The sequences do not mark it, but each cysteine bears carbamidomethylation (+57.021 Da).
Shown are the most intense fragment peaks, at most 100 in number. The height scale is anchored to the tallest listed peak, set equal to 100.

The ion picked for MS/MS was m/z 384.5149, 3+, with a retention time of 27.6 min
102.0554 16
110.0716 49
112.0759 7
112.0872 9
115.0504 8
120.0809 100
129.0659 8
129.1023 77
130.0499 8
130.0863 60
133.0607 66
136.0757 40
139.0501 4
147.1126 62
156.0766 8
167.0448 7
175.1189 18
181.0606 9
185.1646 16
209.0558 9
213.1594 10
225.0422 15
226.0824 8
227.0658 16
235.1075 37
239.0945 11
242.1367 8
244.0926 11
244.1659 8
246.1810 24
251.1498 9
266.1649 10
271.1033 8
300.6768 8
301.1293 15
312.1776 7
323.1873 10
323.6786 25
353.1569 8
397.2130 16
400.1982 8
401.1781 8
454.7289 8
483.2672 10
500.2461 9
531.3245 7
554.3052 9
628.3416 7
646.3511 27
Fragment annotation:
  147.11 y1 +K
  246.18 y2 +V
  531.32 y4 +RE
  266.16 y4 2+
  646.35 y5 +N(deam)
  323.68 y5 2+
  397.21 y6 2+ +F
  454.73 y7 2+ +D
  244.09 b2 +DQ
  129.10 y1-H2O
  130.09 y1-NH3
  628.34 y5-H2O
  226.08 b2-H2O
  227.07 b2-NH3
  401.18 int. N(deam)RE
  500.25 int. N(deam)REV
  102.06 immonium E
  112.09 immonium R-NH3
  120.08 immonium F
Plausible peptides:
1. DQDFN(deam)REVK, secure, 99%
Modifications: deamidation on N5; Chemical formula: C48H74N14O19; Monoisotopic mass: 1150.5255 Da; Protein: Prothrombin (F2, F7BFJ1); Residues: 248-256; Organism: Equus caballus; Residues whose order the peaks leave open: D1-Q2, R6-E7

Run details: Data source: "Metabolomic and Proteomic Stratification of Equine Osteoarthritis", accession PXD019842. The sample was sourced from Equus caballus. Sample details: material: synovial fluid; extract: ProteoMiner depleted. Digestion: trypsin. For these measurements the instrument was Q Exactive.